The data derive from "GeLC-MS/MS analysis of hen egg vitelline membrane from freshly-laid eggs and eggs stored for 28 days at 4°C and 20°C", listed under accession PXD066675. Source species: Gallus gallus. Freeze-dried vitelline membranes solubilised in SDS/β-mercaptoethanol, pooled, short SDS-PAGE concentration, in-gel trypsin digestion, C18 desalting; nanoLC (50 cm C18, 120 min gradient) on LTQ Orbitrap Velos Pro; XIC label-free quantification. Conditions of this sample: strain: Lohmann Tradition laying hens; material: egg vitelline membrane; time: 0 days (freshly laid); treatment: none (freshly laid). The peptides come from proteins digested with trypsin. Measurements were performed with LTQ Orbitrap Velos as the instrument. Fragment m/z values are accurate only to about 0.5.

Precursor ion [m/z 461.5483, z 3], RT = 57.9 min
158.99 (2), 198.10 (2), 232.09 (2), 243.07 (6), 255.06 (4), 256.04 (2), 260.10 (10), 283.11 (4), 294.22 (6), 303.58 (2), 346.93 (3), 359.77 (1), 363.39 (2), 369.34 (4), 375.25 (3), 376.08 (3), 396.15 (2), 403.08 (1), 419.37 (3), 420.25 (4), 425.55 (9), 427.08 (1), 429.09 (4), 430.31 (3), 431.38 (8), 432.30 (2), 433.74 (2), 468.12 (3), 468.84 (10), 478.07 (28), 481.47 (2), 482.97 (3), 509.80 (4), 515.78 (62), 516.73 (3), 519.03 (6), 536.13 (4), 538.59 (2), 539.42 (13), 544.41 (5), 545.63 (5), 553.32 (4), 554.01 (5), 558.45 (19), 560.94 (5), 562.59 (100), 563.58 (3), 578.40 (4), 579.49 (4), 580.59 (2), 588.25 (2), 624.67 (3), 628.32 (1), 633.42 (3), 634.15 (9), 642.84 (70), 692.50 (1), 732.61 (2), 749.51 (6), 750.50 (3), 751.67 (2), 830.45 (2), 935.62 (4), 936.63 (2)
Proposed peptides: {"VC(cam)STWGNFHFK": "99%"}
PTMs: carbamidomethylation on C2
Precursor mass error: -0.5 ppm
Explained intensity: 32%
Bonds covered: 7 of 10
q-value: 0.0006
Order taken from the database: V1-C2, G6-N7, F10-K11
Annotation: y2 at 294.22; y3 at 431.38; y4 at 578.40; y6 at 749.51; y7 at 935.62; y8²⁺ at 519.03; y9²⁺ at 562.59; b2 at 260.10; a2 at 232.09; b5 or y10-NH3²⁺ at 634.15; y3+i at 432.30; y6+i at 750.50; y7+i at 936.63